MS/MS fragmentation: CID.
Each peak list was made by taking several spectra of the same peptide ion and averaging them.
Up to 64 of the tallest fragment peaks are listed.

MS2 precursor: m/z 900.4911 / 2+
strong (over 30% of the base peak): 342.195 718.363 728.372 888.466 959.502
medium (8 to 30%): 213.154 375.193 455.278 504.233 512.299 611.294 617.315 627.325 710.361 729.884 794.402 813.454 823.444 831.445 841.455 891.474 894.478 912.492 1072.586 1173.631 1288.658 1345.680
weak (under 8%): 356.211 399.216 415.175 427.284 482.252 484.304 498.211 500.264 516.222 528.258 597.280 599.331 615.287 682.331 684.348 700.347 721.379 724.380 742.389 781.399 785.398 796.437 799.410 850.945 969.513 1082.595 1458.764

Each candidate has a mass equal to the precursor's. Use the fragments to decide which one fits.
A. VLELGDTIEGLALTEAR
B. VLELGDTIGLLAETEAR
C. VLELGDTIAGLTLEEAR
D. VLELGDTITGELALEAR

Answer: C
Ion matches (b and y): 17 for A, 17 for B, 25 for C and 17 for D.

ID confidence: very high
Peak identities: b2 at 213.154, b3 at 342.195, int. LEL at 356.211, y3 at 375.193, int. ELGD at 415.175, a4 at 427.284, b4 at 455.278, a5 at 484.304, y4 at 504.233, b5 at 512.299, a6 at 599.331, y5 at 617.315, b6 at 627.325, y6-H2O at 700.347, b7-H2O at 710.361, y6 at 718.363, b7 at 728.372, y14 2+ at 729.884, y15-H2O 2+ at 785.398, y15 2+ at 794.402, a8 at 813.454, b8-H2O at 823.444, y7 at 831.445, b8 at 841.455, y16 2+ at 850.945, y8 at 888.466, prec-H2O 2+ at 891.474, b9-H2O at 894.478, b9 at 912.492, y9 at 959.502, b10 at 969.513, y10 at 1072.586, b11 at 1082.595, y11 at 1173.631, y12 at 1288.658, y13 at 1345.680, y14 at 1458.764